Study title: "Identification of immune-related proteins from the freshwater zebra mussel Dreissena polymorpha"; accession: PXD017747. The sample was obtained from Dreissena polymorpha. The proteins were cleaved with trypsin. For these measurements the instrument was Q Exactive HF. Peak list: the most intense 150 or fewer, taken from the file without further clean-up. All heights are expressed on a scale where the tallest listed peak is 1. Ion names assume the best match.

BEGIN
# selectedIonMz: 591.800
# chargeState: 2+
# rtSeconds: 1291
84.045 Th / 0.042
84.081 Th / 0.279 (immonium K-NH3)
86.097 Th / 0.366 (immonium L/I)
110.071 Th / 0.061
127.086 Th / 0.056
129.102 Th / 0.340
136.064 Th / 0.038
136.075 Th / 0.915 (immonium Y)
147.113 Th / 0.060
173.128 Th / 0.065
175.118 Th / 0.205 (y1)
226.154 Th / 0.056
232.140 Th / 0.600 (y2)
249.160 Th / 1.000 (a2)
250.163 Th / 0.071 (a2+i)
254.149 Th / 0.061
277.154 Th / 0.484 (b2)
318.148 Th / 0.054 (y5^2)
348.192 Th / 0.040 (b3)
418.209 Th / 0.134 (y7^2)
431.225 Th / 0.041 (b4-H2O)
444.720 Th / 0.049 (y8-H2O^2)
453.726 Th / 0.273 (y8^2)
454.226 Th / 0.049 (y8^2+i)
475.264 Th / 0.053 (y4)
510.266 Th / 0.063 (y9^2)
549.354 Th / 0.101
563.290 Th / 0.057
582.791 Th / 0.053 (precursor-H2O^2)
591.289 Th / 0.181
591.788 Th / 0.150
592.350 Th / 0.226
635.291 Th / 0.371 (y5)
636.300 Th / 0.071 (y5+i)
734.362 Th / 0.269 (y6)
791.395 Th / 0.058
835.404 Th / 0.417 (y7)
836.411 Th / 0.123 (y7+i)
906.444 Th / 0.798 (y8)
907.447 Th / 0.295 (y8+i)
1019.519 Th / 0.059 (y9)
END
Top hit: YLATVC[Carbamidomethyl]KDGR (confidence 99%)
Modifications: carbamidomethylation on C6 | Formula: C50H83N15O16S | Theoretical neutral mass: 1181.5863 Da | Explained intensity: 82% | Cleavages seen: 8 of 9 | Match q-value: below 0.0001 | Measured neutral mass: 1181.585 Da